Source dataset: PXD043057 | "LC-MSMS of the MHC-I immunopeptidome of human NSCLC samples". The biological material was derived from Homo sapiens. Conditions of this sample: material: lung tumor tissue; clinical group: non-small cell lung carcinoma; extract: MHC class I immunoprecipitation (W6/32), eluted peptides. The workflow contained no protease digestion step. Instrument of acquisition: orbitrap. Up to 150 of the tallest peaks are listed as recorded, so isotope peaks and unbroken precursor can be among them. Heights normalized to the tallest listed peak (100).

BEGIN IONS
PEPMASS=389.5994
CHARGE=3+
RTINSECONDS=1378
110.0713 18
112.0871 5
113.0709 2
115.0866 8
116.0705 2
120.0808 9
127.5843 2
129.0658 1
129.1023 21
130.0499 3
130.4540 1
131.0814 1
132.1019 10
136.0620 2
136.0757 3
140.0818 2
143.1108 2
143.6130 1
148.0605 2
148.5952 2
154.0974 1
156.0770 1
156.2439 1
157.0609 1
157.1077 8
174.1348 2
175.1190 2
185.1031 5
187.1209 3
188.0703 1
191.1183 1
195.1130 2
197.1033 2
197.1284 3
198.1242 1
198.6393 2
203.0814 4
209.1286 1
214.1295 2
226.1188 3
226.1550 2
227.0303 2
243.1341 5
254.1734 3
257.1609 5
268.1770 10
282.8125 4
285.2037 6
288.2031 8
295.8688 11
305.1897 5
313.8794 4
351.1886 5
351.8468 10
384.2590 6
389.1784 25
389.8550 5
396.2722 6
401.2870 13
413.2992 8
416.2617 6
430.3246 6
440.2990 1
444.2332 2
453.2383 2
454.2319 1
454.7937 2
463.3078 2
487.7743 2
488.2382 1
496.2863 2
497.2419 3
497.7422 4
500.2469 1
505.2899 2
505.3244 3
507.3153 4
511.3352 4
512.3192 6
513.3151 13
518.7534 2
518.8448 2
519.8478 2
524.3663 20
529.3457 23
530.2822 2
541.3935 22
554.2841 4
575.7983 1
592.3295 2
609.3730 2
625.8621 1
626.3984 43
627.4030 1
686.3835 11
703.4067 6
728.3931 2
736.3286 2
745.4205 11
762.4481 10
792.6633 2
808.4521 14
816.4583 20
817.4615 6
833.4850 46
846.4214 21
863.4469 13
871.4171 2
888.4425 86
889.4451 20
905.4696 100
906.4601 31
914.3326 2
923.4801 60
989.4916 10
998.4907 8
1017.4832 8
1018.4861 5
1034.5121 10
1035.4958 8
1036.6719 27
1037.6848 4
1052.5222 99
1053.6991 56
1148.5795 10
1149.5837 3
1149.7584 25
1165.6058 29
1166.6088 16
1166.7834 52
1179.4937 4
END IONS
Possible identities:
1. KRKKPQLRL 99%
Modifications: none | Matched intensity: 19% | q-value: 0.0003 | Order taken from the database: K1-R2
Assignments:
Imm-R-NH3	112.0871
y_1	132.1019
b_3-NH3²⁺	198.6393
b_2-NH3	268.1770
b_2	285.2037
y_2	288.2031
y_5-NH3²⁺	305.1897
y_3-NH3	384.2590
b_3-NH3	396.2722
y_3	401.2870
b_3	413.2992
b_7²⁺	440.2990
y_8-NH3²⁺	511.3352
y_4-NH3	512.3192
b_4-NH3	524.3663
y_4	529.3457
b_4	541.3935
y_5-NH3	609.3730
y_5	626.3984
y_5 13C	627.4030
prec	1166.7834